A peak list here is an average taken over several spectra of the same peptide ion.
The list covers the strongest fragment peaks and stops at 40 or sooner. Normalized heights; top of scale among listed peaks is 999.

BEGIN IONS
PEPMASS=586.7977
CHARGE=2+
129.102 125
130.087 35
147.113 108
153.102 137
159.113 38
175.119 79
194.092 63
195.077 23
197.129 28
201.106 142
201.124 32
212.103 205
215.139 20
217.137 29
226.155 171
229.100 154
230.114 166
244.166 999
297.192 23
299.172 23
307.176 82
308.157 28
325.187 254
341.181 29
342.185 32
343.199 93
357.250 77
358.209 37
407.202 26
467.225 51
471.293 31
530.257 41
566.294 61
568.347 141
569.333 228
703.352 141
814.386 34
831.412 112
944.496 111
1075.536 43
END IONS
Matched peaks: 175.119 [y1], 467.225 [y3], 566.294 [y4], 703.352 [y5], 831.412 [y6], 944.496 [y7], 1075.536 [y8], 229.100 [b2], 342.185 [b3], 814.386 [y6-NH3], 407.202 [y6-H2O 2+], 201.106 [a2]
Call: PMIQHVYER (secure, 99%)
PTMs: none
Chemical formula: C52H81N15O14S
Calculated monoisotopic mass: 1171.5808 Da
Matched intensity: 23%
Order not shown by the fragments: Y7-E8

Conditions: Sample source (organism): Escherichia coli. Fragment ions were generated by HCD.